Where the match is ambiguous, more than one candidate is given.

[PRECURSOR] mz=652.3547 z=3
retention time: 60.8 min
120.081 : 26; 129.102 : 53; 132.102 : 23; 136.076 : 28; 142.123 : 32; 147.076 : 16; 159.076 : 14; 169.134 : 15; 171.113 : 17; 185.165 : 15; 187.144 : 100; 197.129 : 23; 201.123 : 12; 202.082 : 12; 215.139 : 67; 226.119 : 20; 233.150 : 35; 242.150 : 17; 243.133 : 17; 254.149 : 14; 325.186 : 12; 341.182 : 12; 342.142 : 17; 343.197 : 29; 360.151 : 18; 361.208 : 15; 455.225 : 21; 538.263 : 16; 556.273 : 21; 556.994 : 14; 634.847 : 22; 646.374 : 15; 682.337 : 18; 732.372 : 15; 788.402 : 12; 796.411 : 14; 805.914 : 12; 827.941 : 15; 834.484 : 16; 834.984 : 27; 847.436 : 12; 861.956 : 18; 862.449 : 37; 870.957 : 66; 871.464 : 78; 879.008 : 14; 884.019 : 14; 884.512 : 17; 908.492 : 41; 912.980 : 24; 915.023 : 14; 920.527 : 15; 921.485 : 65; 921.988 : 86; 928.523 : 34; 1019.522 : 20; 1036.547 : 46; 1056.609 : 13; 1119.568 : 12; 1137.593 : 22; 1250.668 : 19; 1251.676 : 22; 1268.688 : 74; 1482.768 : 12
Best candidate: ITSNGTLPDKYKYIQTL, 0.99
Modifications: none
Error: +0.6 ppm
Backbone bonds with an ion: 7 of 16
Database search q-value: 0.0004
Source protein: Alpha-aminoadipic semialdehyde synthase, mitochondrial (AASS, Q9UDR5)
Protein positions: 449-465
Organism: Homo sapiens
Observed mass: 1954.042 Da
Residues whose order the peaks leave open: S3-L7, P8-D9, K10-I14
Matched peaks: y1 at 132.10; Imm-Y at 136.08; internal GT at 159.08; a2 at 187.14; b2-H2O at 197.13; internal SN at 202.08; b2 at 215.14; y2 at 233.15; internal IQ at 242.15; internal PDK at 341.18; y3-H2O at 343.20; internal TSNG at 360.15; y3 at 361.21; b5-H2O at 455.23; b6-H2O at 556.27; y10++ at 634.85; b15++ at 861.96; y15-NH3++ at 862.45; y15++ at 870.96; y15++ iso1 at 871.46; y16-NH3++ at 912.98; y16++ at 921.49; y16++ iso1 at 921.99; y8 at 1056.61; y10-H2O at 1250.67; y10-H2O iso1 at 1251.68; y10 at 1268.69

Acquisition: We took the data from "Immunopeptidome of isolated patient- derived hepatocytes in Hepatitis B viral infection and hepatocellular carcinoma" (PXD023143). Species sampled: Homo sapiens. Conditions of this sample: extract: HLA-I bound peptides (immunoprecipitation). These are peptides measured without any protease digest. Fragmentation by HCD; spectra measured on Orbitrap Fusion Lumos.